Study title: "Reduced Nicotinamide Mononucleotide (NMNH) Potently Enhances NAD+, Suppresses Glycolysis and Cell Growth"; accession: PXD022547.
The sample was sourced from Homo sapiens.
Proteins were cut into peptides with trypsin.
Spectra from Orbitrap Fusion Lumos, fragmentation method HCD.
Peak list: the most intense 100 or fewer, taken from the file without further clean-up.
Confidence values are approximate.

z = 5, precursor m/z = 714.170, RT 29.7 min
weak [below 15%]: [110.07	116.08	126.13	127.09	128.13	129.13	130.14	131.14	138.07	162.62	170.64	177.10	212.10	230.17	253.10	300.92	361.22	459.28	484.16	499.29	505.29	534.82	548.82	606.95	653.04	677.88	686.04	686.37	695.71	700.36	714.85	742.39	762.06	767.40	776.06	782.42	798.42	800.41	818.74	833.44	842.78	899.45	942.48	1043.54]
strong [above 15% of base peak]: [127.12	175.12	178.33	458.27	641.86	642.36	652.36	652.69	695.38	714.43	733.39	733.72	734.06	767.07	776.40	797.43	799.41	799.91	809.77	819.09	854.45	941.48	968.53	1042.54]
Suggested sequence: GPPRPRPAPAVGEAEDK(tmt)ENQQATSGPNQPSVR [confident, 99%]
Chemical formula: C147[13C]4H245N48[15N]O51; Theoretical neutral mass: 3565.8189 Da; Bond coverage: 17 of 31; Protein match: Y-box-binding protein 3 (YBX3, P16989); Protein's organism: Homo sapiens; Precursor neutral mass: 3565.814 Da; Order not shown by the fragments: G1-P5, R6-A10, G12-E13, A14-D16, Q21-A22, N27-Q28, S30-V31
Fragment ions: 175.12 y(1)+ | 361.22 y(3)+ | 458.27 y(4)+ | 700.36 y(6)+ | 797.43 y(7)+ | 854.45 y(8)+ | 941.48 y(9)+ | 1042.54 y(10)+ | 505.29 b(5)+ | 499.29 b(10)++ | 548.82 b(11)++ | 641.86 b(13)++ | 799.41 b(16)++ | 652.36 b(17)+++ | 695.38 b(18)+++ | 733.39 b(19)+++ | 776.06 b(20)+++ | 212.10 PN internal | 230.17 whole tag | 126.13 reporter ion | 127.12 reporter ion | 128.13 reporter ion | 129.13 reporter ion | 130.14 reporter ion | 131.14 reporter ion | 459.28 y(4)+ M+1 | 642.36 b(13)++ M+1 | 652.69 b(17)+++ M+1 | 695.71 b(18)+++ M+1 | 733.72 b(19)+++ M+1 | 734.06 b(19)+++ M+2 | 776.40 b(20)+++ M+1 | 798.42 y(7)+ M+1 | 799.91 b(16)++ M+1 | 800.41 b(16)++ M+2 | 942.48 y(9)+ M+1 | 1043.54 y(10)+ M+1